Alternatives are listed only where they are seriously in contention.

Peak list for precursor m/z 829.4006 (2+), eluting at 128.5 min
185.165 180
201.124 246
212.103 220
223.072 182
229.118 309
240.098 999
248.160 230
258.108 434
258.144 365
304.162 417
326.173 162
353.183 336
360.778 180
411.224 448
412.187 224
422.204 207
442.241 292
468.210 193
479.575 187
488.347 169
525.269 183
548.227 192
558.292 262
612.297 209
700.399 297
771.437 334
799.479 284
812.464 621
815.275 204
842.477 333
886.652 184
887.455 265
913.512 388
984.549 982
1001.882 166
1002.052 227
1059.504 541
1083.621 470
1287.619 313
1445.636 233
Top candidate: EQLDLGDSELFYTK
Confidence: 0.99
Other candidates: none close
Chemical formula: C74H112N16O27
Precursor mass error: -1.0 ppm
Matched intensity: 35%
Cleavages seen: 7 of 13
Source protein: Bacillithiol biosynthesis deacetylase BshB1 (CT1419, H2VFJ3)
Taxon: Chlorobaculum tepidum
Neutral mass: 1656.787 Da
Explained peaks: b2-H2O (240.098); y2 (248.160); b2 (258.108); b3-H2O (353.183); y3 (411.224); FYT internal (412.187); b4-H2O (468.210); LFYT internal (525.269); y4 (558.292); y7 (887.455); y9 (1059.504); y11 (1287.619)

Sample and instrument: Taxon: Chlorobaculum tepidum TLS. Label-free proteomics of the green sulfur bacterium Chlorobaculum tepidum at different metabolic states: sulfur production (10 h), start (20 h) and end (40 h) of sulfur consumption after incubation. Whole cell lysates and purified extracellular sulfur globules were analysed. Experimental condition: material: whole cell lysate; time: 20 hours post incubation. Proteolytic enzyme: trypsin. The fragments were produced by HCD.